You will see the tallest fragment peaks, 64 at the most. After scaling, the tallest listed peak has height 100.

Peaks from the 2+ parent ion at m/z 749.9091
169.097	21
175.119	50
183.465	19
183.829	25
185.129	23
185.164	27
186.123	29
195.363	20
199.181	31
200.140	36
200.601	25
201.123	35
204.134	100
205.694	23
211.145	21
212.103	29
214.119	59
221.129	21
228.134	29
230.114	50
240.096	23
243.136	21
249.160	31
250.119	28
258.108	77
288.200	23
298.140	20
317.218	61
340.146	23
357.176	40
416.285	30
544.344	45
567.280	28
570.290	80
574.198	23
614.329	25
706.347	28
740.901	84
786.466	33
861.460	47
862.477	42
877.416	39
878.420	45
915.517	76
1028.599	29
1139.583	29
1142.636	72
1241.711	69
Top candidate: QEVNLEEIQVIGK, probability 99%
Mods: none; Theoretical neutral mass: 1497.8039 Da; Intensity explained: 55%; Bonds covered: 9 of 12; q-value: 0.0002; Protein match: Outer membrane protein c (oprC, O66812); Organism: Aquifex aeolicus; Peptide ends: one end was not made by the enzyme; Order not shown by the fragments: Q1-E2, E7-I8, G12-K13
Peak assignments:
204.13 y2
317.22 y3
416.29 y4
544.34 y5
786.47 y7
915.52 y8
1028.60 y9
1142.64 y10
1241.71 y11
258.11 b2
357.18 b3
186.12 y2-H2O
240.10 b2-H2O
340.15 b3-NH3
567.28 b5-NH3
230.11 a2
740.90 p-H2O^2+
200.14 internal NL-CO
214.12 internal VN
228.13 internal NL
243.14 internal LE

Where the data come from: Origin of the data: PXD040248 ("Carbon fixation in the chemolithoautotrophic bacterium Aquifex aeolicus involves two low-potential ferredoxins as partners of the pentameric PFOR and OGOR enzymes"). Organism(s): Aquifex aeolicus. Sample details: strain: VF5; material: cells; medium: SME mineral medium with thiosulfate under H2/CO2; time: late exponential phase; extract: total protein extract (5% SDS), S-Trap digestion. The sample was digested using trypsin. Spectra were recorded on Q Exactive using HCD fragmentation.